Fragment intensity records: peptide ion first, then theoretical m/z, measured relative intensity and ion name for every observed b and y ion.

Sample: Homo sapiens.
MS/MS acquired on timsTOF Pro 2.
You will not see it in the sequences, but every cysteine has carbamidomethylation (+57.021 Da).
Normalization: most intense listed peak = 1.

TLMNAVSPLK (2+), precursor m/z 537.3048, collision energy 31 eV
215.139,0.561 = b2
260.197,0.551 = y2
346.180,0.747 = b3
357.250,0.927 = y3
444.282,0.439 = y4
460.222,0.576 = b4
531.260,0.473 = b5
543.350,0.483 = y5
614.387,0.659 = y6
728.430,0.454 = y7
859.471,1.000 = y8
972.555,0.410 = y9

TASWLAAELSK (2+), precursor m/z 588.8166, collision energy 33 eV
347.229,0.550 = y3
476.271,0.534 = y4
547.309,1.000 = y5
559.287,0.335 = b5
618.346,0.424 = y6
731.430,0.691 = y7
917.509,0.513 = y8
1004.541,0.523 = y9
1075.578,0.544 = y10

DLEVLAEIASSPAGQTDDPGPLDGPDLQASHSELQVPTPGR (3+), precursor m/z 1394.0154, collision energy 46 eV
457.229,0.538 = b4
527.294,0.306 = y5
570.313,1.000 = b5
626.362,0.108 = y6
641.350,0.102 = b6
689.857,0.538 = y13^2+
754.421,0.312 = y7
883.477,0.511 = b8
954.514,0.521 = b9
996.547,0.538 = y9
1041.546,0.398 = b10
1128.578,0.280 = b11
1184.598,0.414 = y23^2+
1613.766,0.349 = y32^2+

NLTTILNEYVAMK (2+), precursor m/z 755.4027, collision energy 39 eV
228.134,0.777 = b2
329.182,0.900 = b3
349.190,0.900 = y3
448.259,0.838 = y4
854.408,0.592 = y7
967.492,0.531 = y8
1080.576,0.161 = y9
1181.623,0.569 = y10
1282.671,1.000 = y11

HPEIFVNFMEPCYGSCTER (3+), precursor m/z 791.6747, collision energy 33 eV
405.209,0.631 = y3
419.216,0.557 = b7^2+
477.246,0.841 = b4
492.751,0.852 = b8^2+
565.224,1.000 = y9^2+
709.293,0.347 = y6
723.382,0.540 = b6
837.425,0.506 = b7
872.357,0.443 = y7
984.494,0.540 = b8
1129.440,0.460 = y9
1389.523,0.244 = y11

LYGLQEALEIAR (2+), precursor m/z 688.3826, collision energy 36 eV
246.156,0.563 = y2
334.176,0.431 = b3
359.240,0.457 = y3
488.283,0.751 = y4
575.319,0.360 = b5
601.367,0.477 = y5
672.404,0.371 = y6
801.446,1.000 = y7
929.505,0.173 = y8
1042.589,0.102 = y9
1099.611,0.695 = y10
1262.674,0.401 = y11

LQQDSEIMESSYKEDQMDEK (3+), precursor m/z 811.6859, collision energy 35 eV
242.150,0.240 = b2
276.155,0.407 = y2
370.208,0.882 = b3
485.235,0.095 = b4
636.774,0.365 = y10^2+
650.281,0.346 = y5
680.290,0.346 = y11^2+
701.310,0.323 = b6
744.812,1.000 = y12^2+
765.308,0.274 = y6
810.332,0.540 = y13^2+
814.394,0.498 = b7
866.874,0.384 = y14^2+
892.388,0.278 = b15^2+
894.351,0.114 = y7
931.395,0.232 = y15^2+
974.911,0.171 = y16^2+
1022.446,0.376 = y8
1032.425,0.407 = y17^2+
1079.451,0.228 = b18^2+
1096.454,0.566 = y18^2+
1160.483,0.331 = y19^2+
1161.509,0.620 = b10

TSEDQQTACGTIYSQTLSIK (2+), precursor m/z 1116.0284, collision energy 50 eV
347.229,0.870 = y3
433.157,1.000 = b4
561.361,0.922 = y5
689.274,0.713 = b6
689.419,0.426 = y6
776.451,0.469 = y7
790.321,0.374 = b7
861.358,0.591 = b8
939.515,0.687 = y8
1021.389,0.574 = b9
1210.668,0.087 = y11
1292.542,0.583 = b12
1370.698,0.774 = y12
1542.783,0.522 = y14

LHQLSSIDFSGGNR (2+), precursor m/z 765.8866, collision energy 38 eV
251.150,0.669 = b2
289.162,0.558 = y2
379.209,1.000 = b3
490.237,0.638 = y5
492.293,0.938 = b4
579.325,0.442 = b5
637.305,0.847 = y6
752.332,0.570 = y7
779.441,0.577 = b7
865.416,0.319 = y8
952.448,0.742 = y9
1039.480,0.117 = y10
1041.536,0.153 = b9
1152.564,0.871 = y11
1280.623,0.687 = y12

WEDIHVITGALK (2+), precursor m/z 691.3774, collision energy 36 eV
316.129,0.878 = b2
431.156,0.954 = b3
489.303,0.595 = y5
602.387,1.000 = y6
681.299,0.634 = b5
701.456,0.679 = y7
780.367,0.527 = b6
838.515,0.748 = y8
951.599,0.756 = y9
994.499,0.649 = b8
1122.558,0.710 = b10
1195.668,0.863 = y11

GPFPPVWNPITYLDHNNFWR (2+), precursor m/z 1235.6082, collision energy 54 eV
302.150,0.696 = b3
399.203,0.478 = b4
595.324,0.627 = b6
622.310,0.559 = y4
781.403,1.000 = b7
873.411,0.627 = y6
895.446,0.565 = b8
988.438,0.727 = y7
1101.522,0.584 = y8
1575.770,0.571 = y12

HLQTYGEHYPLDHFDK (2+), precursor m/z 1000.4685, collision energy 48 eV
251.150,0.726 = b2
379.209,0.698 = b3
409.208,0.737 = y3
480.257,0.592 = b4
546.267,0.430 = y4
643.320,1.000 = b5
661.294,0.447 = y5
829.384,0.302 = b7
871.431,0.492 = y7
1034.494,0.262 = y8
1171.553,0.363 = y9
1454.670,0.497 = b12
1520.680,0.369 = y12

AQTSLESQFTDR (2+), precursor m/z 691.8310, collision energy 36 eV
501.267,0.469 = b5
538.262,0.706 = y4
666.321,0.425 = y5
753.353,0.575 = y6
882.395,0.444 = y7
995.479,0.456 = y8
1082.511,1.000 = y9

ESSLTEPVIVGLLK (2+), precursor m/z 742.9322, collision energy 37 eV
304.114,0.611 = b3
417.198,0.338 = b4
430.302,0.185 = y4
518.246,0.350 = b5
529.371,0.365 = y5
642.455,0.296 = y6
647.288,0.369 = b6
741.523,0.546 = y7
838.576,1.000 = y8
967.619,0.331 = y9
1068.666,0.639 = y10
1112.583,0.092 = b11
1181.750,0.150 = y11
1268.782,0.092 = y12